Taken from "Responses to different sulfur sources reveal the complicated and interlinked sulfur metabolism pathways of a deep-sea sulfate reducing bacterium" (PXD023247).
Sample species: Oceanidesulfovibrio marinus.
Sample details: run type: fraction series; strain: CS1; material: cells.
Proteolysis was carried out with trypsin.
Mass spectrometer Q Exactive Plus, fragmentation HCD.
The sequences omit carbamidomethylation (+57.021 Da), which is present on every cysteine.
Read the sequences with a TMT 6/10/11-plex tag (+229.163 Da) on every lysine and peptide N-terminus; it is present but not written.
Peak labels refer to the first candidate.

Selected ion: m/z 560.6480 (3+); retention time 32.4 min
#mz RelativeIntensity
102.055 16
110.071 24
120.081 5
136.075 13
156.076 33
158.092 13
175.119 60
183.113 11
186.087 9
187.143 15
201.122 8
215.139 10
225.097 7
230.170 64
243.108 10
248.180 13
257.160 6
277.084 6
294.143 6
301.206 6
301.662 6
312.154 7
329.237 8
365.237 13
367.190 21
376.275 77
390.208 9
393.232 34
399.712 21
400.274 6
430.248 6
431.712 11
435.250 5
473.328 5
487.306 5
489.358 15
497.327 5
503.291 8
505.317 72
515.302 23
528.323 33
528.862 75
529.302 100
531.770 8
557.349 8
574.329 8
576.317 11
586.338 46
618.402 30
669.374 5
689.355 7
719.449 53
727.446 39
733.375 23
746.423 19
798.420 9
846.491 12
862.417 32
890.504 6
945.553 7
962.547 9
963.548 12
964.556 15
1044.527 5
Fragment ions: 102.055 Imm-E; 230.170 tag ion; 301.206 b_1; 376.275 y_1; 400.274 b_2; 487.306 a_3; 505.317 y_2; 515.302 b_3; 586.338 b_4; 618.402 y_3; 669.374 b_5-CH4SO; 719.449 y_4; 733.375 b_5; 798.420 b_6-CH4SO; 862.417 b_6; 1044.527 b_8-H2O
Best candidate: AVDAM[Oxidation]EVTLEK, 99%
Theoretical neutral mass: 1678.9217 Da | Mass error: +0.3 ppm | Share of listed intensity explained: 37% | Cleavages seen: 10 of 10